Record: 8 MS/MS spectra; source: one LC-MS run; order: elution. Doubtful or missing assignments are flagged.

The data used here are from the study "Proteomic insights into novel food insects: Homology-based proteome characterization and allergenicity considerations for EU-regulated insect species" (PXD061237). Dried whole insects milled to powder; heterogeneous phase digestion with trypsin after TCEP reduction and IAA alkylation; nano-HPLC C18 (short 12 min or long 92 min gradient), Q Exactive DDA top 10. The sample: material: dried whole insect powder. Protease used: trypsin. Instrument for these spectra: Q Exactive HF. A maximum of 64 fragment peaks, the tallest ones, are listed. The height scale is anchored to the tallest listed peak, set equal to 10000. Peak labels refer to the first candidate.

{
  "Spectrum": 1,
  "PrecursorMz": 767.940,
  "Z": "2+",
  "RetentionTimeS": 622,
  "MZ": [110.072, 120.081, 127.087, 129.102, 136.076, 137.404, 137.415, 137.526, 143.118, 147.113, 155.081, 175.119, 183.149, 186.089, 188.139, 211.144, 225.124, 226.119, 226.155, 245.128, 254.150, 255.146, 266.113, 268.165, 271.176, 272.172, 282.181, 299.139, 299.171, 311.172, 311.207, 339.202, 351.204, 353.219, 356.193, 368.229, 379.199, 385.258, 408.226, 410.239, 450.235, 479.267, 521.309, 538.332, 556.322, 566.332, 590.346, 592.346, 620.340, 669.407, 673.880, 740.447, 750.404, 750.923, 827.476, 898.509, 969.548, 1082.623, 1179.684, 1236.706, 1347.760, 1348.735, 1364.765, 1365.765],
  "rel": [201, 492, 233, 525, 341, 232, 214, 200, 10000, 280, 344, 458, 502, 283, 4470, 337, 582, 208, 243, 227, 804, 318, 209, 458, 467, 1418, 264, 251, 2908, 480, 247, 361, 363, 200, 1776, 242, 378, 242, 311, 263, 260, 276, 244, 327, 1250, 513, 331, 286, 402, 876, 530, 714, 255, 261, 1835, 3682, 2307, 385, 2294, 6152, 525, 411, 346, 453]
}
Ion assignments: {"143.118": "a(1)", "1236.706": "y(13)", "898.509": "y(9)", "299.171": "b(2)", "969.548": "y(10)", "1179.684": "y(12)", "827.476": "y(8)", "356.193": "b(3)", "272.172": "y(2)", "556.322": "y(5)", "669.407": "y(6)", "740.447": "y(7)", "673.880": "y(14)-18^2", "566.332": "b(5)", "183.149": "internal PL-28", "271.176": "a(2)", "175.119": "y(1)", "268.165": "internal GPL", "1365.765": "y(14) M+1", "620.340": "b(6)-17", "1082.623": "y(11)", "339.202": "internal GPLA", "1364.765": "y(14)", "155.081": "internal GP", "211.144": "internal PL", "590.346": "y(12)^2", "538.332": "a(5)", "255.146": "y(2)-17", "186.089": "internal QG", "282.181": "internal PLA", "368.229": "y(3)-17", "385.258": "y(3)", "127.087": "internal GP-28", "353.219": "internal PLAA"}
Proposed peptides: {"[Carbamidomethyl]-LQGPLAASAIGNIPR": "fairly confident, 85%"}
Formula: C67H115N21O20
Calculated mass: 1533.8627 Da

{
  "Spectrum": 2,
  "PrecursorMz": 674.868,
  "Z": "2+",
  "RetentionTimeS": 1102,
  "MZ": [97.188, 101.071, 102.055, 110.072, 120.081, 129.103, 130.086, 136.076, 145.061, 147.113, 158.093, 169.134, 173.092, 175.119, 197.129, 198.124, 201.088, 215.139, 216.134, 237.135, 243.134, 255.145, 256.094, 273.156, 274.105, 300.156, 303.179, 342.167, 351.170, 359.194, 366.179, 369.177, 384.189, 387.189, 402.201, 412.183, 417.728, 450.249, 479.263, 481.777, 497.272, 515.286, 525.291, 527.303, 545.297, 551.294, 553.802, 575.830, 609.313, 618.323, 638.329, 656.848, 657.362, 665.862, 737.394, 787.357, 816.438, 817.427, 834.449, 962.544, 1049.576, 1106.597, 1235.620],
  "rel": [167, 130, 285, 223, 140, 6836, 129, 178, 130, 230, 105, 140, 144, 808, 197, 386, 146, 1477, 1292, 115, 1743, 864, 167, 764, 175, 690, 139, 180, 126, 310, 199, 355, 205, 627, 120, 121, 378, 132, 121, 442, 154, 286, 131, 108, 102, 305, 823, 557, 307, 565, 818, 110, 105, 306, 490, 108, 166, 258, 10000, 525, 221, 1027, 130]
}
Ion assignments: {"834.449": "y(7)", "243.134": "b(2)", "215.139": "a(2)", "216.134": "internal SK", "1106.597": "y(10)", "255.145": "internal GSK-18", "553.802": "y(10)^2", "638.329": "y(5)", "175.119": "y(1)", "273.156": "internal GSK", "300.156": "b(3)", "387.189": "b(4)", "618.323": "y(11)^2", "962.544": "y(8)", "737.394": "y(6)", "481.777": "y(8)^2", "198.124": "internal SK-18", "417.728": "y(7)^2", "369.177": "b(4)-18", "359.194": "a(4)", "609.313": "y(11)-18^2", "665.862": "precursor-18^2", "551.294": "y(4)", "515.286": "b(5)", "102.055": "E immonium", "817.427": "y(7)-17", "1049.576": "y(9)", "197.129": "internal PV", "274.105": "internal EGS", "256.094": "internal EGS-18", "816.438": "y(7)-18", "497.272": "b(5)-18", "169.134": "internal PV-28", "120.081": "F immonium", "303.179": "y(2)", "450.249": "y(3)", "525.291": "y(9)^2", "145.061": "internal GS", "101.071": "Q immonium", "402.201": "internal EGSK", "158.093": "y(1)-17"}
Proposed peptides: {"LEGSKPVSTFQR": "confident, 99%"}
Formula: C59H97N17O19
Calculated mass: 1347.7147 Da

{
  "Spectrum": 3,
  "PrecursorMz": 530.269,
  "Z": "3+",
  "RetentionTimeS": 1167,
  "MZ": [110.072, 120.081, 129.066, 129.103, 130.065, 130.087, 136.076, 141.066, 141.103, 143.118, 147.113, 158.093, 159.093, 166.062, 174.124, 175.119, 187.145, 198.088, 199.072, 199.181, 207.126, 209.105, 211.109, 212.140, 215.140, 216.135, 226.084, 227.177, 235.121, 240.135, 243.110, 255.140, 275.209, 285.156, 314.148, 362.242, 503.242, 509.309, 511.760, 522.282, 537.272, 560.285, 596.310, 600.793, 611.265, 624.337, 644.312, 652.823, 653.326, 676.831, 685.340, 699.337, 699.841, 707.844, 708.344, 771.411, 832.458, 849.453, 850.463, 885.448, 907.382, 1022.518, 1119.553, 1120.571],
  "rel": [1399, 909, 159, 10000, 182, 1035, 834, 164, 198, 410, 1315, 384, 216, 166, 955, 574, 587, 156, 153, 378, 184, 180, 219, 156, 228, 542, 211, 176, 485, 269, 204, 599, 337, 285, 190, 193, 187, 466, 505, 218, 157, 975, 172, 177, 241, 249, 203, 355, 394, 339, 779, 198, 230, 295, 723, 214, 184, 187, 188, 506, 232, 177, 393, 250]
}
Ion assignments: {"129.103": "a(1)", "110.072": "H immonium", "147.113": "y(1)", "130.087": "y(1)-17", "560.285": "y(9)^2", "120.081": "F immonium", "708.344": "y(12)-17^2", "216.135": "internal SK", "885.448": "y(7)", "511.760": "y(8)^2", "235.121": "internal PH", "509.309": "y(4)", "653.326": "y(11)^2 M+1", "1119.553": "y(9)", "652.823": "y(11)^2", "275.209": "y(2)", "707.844": "y(12)-18^2", "285.156": "b(2)", "624.337": "y(5)", "771.411": "y(6)", "243.110": "internal QN", "644.312": "y(11)-17^2", "362.242": "y(3)", "314.148": "internal QNA", "503.242": "y(8)-17^2", "207.126": "internal PH-28", "1022.518": "y(8)"}
Proposed peptides: {"[Carbamidomethyl]-VQNAPHNFDFSKK": "leaning, 75%"}

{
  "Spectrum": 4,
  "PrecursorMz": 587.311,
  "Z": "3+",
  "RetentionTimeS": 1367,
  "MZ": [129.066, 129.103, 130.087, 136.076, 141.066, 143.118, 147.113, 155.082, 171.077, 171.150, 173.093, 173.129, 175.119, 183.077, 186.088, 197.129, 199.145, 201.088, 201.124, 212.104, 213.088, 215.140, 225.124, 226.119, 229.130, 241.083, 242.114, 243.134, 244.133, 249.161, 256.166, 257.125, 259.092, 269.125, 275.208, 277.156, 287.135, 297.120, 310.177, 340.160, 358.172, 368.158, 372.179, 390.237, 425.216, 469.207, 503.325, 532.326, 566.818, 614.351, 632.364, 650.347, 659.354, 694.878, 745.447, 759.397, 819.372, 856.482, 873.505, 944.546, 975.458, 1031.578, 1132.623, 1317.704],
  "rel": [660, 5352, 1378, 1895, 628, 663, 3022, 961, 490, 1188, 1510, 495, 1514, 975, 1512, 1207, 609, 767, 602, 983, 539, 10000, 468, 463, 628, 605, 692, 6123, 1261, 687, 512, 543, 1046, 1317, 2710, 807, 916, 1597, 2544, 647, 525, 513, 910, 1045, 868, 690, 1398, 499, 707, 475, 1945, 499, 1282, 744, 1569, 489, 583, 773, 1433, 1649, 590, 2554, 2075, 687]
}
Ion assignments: {"215.140": "a(2)", "243.134": "b(2)", "129.103": "y(1)-18", "147.113": "y(1)", "275.208": "y(2)", "1031.578": "y(9)", "1132.623": "y(10)", "632.364": "y(5)", "944.546": "y(8)", "745.447": "y(6)", "186.088": "internal AGG", "173.093": "internal AT", "873.505": "y(7)", "503.325": "y(4)", "130.087": "y(1)-17", "269.125": "internal SAQ-18", "659.354": "y(13)^2", "259.092": "internal EE", "390.237": "y(3)", "183.077": "internal EA-18", "155.082": "internal AT-18", "287.135": "internal SAQ", "372.179": "b(3)", "856.482": "y(7)-17", "201.088": "internal EA", "694.878": "y(14)^2", "566.818": "y(10)^2", "1317.704": "y(13)", "129.066": "internal AG", "241.083": "internal EE-18", "257.125": "internal AGGA", "650.347": "y(13)-18^2", "759.397": "y(15)^2", "614.351": "y(5)-18", "225.124": "b(2)-18"}
Proposed peptides: {"LEEAGGATSAQIELN[Deamidated]KK": "confident, 99%"}
Formula: C74H126N20O29
Calculated mass: 1758.9000 Da

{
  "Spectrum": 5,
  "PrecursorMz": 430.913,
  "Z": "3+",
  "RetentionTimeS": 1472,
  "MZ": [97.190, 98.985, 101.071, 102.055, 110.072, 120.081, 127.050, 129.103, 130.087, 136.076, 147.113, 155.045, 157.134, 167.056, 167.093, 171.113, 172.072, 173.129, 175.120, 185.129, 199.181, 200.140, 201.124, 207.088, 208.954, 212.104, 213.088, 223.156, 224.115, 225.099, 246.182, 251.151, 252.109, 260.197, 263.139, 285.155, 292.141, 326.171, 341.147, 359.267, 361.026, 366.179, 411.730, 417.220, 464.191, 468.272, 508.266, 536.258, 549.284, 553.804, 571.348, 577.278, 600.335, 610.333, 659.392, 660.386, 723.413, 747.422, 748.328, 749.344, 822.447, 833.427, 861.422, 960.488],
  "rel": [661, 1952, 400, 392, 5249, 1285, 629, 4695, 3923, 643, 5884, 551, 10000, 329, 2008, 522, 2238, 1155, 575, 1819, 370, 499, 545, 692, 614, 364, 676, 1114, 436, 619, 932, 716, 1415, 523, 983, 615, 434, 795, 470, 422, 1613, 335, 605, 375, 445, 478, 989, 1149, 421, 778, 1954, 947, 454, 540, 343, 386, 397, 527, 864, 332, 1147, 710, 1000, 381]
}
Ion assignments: {"157.134": "a(2)", "147.113": "y(1)", "110.072": "H immonium", "129.103": "y(1)-18", "130.087": "y(1)-17", "172.072": "internal GN", "571.348": "y(5)", "185.129": "b(2)", "252.109": "internal GH[Carbamidomethyl]", "822.447": "y(7)", "246.182": "y(2)", "326.171": "internal PDI", "553.804": "y(10)^2", "213.088": "internal PD", "285.155": "internal LGN", "411.730": "y(7)^2", "747.422": "y(6)-18", "171.113": "internal LG", "468.272": "y(8)^2", "464.191": "internal GH[Carbamidomethyl]PD", "224.115": "internal GH[Carbamidomethyl]-28", "292.141": "internal H[Carbamidomethyl]P", "359.267": "y(3)"}
Proposed peptides: {"ALGNIGH[Carbamidomethyl]PDIVK": "leaning, 75%"}

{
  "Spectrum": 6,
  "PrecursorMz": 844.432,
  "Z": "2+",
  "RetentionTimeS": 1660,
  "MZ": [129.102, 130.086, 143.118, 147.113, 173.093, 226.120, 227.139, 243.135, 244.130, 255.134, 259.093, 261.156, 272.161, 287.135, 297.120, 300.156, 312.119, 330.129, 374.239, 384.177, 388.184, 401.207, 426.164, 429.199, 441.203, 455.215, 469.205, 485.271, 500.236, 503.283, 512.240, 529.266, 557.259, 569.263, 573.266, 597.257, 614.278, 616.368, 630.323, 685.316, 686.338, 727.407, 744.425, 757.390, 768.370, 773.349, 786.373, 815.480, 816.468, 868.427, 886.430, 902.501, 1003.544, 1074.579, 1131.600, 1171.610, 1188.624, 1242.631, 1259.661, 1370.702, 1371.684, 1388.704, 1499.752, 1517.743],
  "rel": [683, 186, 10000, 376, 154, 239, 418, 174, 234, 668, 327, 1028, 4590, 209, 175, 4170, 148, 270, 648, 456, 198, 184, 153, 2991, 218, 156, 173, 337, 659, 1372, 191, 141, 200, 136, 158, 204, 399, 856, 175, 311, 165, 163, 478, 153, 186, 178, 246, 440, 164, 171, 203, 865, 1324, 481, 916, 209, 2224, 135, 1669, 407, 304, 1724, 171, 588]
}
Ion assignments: {"143.118": "a(1)", "272.161": "a(2)", "300.156": "b(2)", "429.199": "b(3)", "1188.624": "y(12)", "1388.704": "y(14)", "1259.661": "y(13)", "503.283": "y(4)", "1003.544": "y(9)", "261.156": "y(2)", "1131.600": "y(11)", "902.501": "y(8)", "616.368": "y(5)", "129.102": "y(1)-18", "500.236": "b(4)", "374.239": "y(3)", "1517.743": "y(15)", "1074.579": "y(10)", "744.425": "y(6)", "1370.702": "y(14)-18", "614.278": "b(6)", "147.113": "y(1)", "485.271": "y(4)-18", "259.093": "internal EE", "685.316": "b(7)", "1371.684": "y(14)-17", "330.129": "internal EEA", "244.130": "y(2)-17", "287.135": "internal SAQ", "557.259": "b(5)", "388.184": "internal TSAQ", "130.086": "y(1)-17", "401.207": "a(3)", "243.135": "internal IE", "686.338": "y(14)-17^2", "173.093": "internal AT", "312.119": "internal EEA-18", "529.266": "a(5)", "1242.631": "y(13)-17"}
Proposed peptides: {"[Carbamidomethyl]-LEEAGGATSAQIELNK": "tentative, 60%"}

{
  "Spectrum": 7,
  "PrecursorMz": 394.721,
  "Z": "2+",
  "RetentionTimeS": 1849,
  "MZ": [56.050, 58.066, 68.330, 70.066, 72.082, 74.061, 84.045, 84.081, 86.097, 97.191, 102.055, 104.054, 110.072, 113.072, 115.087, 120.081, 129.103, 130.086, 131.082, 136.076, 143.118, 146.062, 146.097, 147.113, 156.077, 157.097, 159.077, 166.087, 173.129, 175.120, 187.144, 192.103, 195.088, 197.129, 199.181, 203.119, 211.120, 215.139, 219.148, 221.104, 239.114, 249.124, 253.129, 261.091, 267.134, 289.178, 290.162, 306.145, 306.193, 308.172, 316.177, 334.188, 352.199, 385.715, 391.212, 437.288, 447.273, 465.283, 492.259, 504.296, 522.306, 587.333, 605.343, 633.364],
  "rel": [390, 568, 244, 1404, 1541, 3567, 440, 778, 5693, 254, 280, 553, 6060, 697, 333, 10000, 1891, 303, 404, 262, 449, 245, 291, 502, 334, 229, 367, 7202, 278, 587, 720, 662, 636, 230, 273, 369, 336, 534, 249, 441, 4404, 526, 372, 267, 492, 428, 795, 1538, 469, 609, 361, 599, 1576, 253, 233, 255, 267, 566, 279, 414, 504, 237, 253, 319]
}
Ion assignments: {"120.081": "F immonium", "166.087": "y(1)", "110.072": "H immonium", "86.097": "L/I immonium", "239.114": "b(2)", "74.061": "T immonium", "352.199": "b(3)", "306.145": "y(3)-18", "187.144": "internal TI-28", "334.188": "b(3)-18", "465.283": "b(4)", "215.139": "internal TI", "249.124": "y(2)-18", "522.306": "b(5)", "267.134": "y(2)", "221.104": "b(2)-18", "504.296": "b(5)-18", "131.082": "internal GT-28", "159.077": "internal GT", "211.120": "a(2)", "633.364": "y(6)-18", "447.273": "b(4)-18", "437.288": "a(4)", "605.343": "b(6)-18", "385.715": "precursor-18^2", "197.129": "internal TI-18"}
Proposed peptides: {"HTIIGTF": "fairly confident, 95%"}
Formula: C37H57N9O10
Calculated mass: 787.4228 Da

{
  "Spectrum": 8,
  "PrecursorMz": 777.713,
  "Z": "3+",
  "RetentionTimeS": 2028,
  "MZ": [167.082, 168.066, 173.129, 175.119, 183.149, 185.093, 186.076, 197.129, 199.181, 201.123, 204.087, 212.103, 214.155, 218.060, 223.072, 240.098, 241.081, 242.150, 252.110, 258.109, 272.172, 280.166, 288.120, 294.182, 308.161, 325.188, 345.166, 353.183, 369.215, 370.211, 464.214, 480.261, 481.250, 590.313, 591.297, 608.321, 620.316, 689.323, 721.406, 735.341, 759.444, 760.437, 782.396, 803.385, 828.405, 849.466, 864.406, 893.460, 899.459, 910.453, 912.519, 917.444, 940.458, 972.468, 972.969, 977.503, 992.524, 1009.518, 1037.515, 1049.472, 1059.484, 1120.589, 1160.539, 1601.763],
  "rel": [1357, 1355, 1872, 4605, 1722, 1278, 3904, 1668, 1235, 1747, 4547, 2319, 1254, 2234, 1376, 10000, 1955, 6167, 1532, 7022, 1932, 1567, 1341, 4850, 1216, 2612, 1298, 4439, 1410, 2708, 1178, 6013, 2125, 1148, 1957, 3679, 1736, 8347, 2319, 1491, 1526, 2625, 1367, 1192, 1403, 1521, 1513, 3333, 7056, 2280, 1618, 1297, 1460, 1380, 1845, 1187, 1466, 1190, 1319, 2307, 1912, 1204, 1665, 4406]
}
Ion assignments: {"175.119": "y(1)", "1049.472": "y(9)", "272.172": "y(2)", "620.316": "y(5)", "735.341": "b(7)", "917.444": "b(9)-18"}
Proposed peptides: {"GVDGKDYTVTFVANEN[Deamidated]GYQPR": "tentative, 50%"}